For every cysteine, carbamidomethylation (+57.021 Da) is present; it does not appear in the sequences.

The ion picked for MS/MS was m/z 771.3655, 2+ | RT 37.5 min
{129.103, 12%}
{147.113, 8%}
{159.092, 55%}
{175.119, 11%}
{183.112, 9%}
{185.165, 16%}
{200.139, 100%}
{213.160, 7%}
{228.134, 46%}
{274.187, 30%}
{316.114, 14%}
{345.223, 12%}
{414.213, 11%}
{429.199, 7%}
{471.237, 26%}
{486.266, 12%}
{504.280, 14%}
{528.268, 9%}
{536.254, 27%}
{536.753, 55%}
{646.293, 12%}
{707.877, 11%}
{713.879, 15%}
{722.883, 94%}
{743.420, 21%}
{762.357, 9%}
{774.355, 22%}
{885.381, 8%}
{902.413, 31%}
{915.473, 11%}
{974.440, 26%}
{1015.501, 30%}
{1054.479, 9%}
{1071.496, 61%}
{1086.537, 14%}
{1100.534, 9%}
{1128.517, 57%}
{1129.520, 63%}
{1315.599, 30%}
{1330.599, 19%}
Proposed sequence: NIWGPPDEETQQK
P(correct): 99%
Runners-up: none
Mods: none
Chemical formula: C67H100N18O24
Theoretical neutral mass: 1540.7158 Da
Precursor error: +0.4 ppm
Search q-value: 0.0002
Protein's organism: Sordaria macrospora
Observed mass: 1540.716 Da
Peptide ends: one end was not made by the enzyme
Interpreted peaks:
| m/z | ion |
|---|---|
| 200.14 | a2 |
| 1129.52 | y10 isotope |
| 1071.50 | y9 |
| 1128.52 | y10 |
| 159.09 | imm. W |
| 228.13 | b2 |
| 536.25 | y9++ |
| 471.24 | b4 |
| 974.44 | y8 |
| 504.28 | y4 |
| 486.27 | y4-H2O |
| 129.10 | y1-H2O |
| 414.21 | b3 |
| 762.36 | y6 |
| 1054.48 | y9-NH3 |
| 147.11 | y1 |

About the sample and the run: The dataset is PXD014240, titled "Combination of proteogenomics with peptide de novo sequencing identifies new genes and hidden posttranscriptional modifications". Sample from Sordaria macrospora. The sample: strain: R19027 (wild type); genotype: wild type; genome: PRJNA391581; material: mycelium; time: 7 days; medium: BMM liquid medium; method: trypsin digestion, pH 8. enzyme=trypsin.